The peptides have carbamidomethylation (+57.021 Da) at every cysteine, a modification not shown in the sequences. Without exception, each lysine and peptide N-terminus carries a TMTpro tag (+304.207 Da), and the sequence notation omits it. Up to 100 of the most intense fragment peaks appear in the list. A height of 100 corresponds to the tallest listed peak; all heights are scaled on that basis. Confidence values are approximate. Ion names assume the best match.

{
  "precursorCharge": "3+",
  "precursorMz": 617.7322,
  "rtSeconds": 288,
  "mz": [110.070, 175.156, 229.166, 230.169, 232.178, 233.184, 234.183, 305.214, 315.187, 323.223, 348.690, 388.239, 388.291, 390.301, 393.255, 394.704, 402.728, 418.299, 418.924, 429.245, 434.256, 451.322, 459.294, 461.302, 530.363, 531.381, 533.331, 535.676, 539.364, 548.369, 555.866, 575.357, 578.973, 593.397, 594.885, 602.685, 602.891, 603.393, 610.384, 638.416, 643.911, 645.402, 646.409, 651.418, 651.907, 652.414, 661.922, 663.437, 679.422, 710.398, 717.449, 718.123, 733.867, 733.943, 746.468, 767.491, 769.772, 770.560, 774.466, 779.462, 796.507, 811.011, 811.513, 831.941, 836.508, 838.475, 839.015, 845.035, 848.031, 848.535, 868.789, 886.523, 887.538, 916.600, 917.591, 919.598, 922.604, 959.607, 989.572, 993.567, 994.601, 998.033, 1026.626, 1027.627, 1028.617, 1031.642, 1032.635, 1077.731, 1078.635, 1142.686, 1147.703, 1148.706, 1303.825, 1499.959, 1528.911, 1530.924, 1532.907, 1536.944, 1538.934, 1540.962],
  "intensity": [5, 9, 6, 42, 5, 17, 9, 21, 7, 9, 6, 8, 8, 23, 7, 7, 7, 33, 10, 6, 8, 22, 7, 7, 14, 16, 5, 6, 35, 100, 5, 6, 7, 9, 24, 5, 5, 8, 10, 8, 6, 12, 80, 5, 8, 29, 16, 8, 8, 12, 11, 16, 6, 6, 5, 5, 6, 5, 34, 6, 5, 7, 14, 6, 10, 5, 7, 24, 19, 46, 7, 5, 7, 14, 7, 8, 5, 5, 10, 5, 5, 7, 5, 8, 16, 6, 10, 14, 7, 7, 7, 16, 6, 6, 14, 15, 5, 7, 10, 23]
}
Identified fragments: y1 +K (451.322) | y2 +P (548.369) | y4 +PK (1077.731) | y4++ (539.364) | y5++ +Q (603.393) | y7++ +LD (717.449) | b1 +L (418.299) | b2 +L (531.381) | b3 +D (646.409) | b4 +Q (774.466) | b6 +PK (1303.825) | b6++ (652.414) | y2-H2O (530.363) | y5-NH3++ (594.885) | y6-H2O++ (651.907) | b6-NH3++ (643.911) | a1 (390.301) | a4 (746.468) | tag ion (305.214)
Top candidate: LLDQPKPK
Match probability: 0.99
Modified residues: only the fixed ones
Molecular formula: C67[13C]21H150N14[15N]6O21
Calculated mass: 1850.1811 Da
Mass error: -3.4 ppm
Matched intensity: 39%
Cleavages seen: 6 of 7
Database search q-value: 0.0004
From protein: FERM, ARHGEF and pleckstrin domain-containing protein 2 (FARP2, O94887)
Position in protein: 322-329
Organism: Homo sapiens
Measured neutral mass: 1850.175 Da
Order not shown by the fragments: P5-K6

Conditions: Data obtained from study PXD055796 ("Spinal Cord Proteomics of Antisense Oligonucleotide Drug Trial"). The sample derives from Homo sapiens. Sample details: run type: fraction series; material: spinal cord tissue; extract: high-pH reversed-phase peptide fraction; fraction: 28. The protease here was trypsin. Recorded with HCD fragmentation (instrument: Orbitrap Astral).